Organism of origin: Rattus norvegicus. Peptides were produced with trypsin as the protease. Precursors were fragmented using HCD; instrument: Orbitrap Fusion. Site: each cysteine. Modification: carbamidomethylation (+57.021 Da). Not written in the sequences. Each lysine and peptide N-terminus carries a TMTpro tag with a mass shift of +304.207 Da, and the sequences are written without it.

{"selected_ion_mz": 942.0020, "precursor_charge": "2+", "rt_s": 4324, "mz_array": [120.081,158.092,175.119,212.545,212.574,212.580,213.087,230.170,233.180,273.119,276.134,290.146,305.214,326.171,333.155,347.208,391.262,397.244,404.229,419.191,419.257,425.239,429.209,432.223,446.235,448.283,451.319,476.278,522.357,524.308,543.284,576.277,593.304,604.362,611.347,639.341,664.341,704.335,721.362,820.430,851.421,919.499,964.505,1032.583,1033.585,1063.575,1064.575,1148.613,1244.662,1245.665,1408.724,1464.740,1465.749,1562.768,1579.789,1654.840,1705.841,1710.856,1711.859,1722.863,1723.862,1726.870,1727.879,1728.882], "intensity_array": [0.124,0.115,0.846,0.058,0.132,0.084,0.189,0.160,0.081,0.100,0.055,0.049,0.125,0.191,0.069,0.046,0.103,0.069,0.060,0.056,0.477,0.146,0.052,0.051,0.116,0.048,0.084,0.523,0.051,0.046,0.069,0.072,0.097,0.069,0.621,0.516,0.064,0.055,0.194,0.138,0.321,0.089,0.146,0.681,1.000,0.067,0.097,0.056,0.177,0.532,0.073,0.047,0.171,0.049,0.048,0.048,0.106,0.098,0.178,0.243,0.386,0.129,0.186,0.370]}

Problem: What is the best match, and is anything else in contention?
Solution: {"NGYPDLVVGAFGVDR": "99%"}

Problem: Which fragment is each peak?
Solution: 175.119 (y1), 290.146 (y2), 446.235 (y4), 593.304 (y5), 664.341 (y6), 721.362 (y7), 820.430 (y8), 919.499 (y9), 1032.583 (y10), 1244.662 (y12), 1464.740 (y14), 419.257 (b1), 476.278 (b2), 639.341 (b3), 851.421 (b5), 964.505 (b6), 1063.575 (b7), 158.092 (y1-NH3), 273.119 (y2-NH3), 429.209 (y4-NH3), 576.277 (y5-NH3), 704.335 (y7-NH3), 391.262 (a1), 448.283 (a2), 611.347 (a3), 213.087 (int. PD), 276.134 (int. GAF), 326.171 (int. PDL), 333.155 (int. GAFG), 419.191 (int. FGVD), 425.239 (int. PDLV), 524.308 (int. PDLVV), 120.081 (imm(F)), 305.214 (tag ion)

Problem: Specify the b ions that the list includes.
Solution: b1, b2, b3, b5, b6 and b7.

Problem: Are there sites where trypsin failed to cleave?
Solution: The peptide contains none.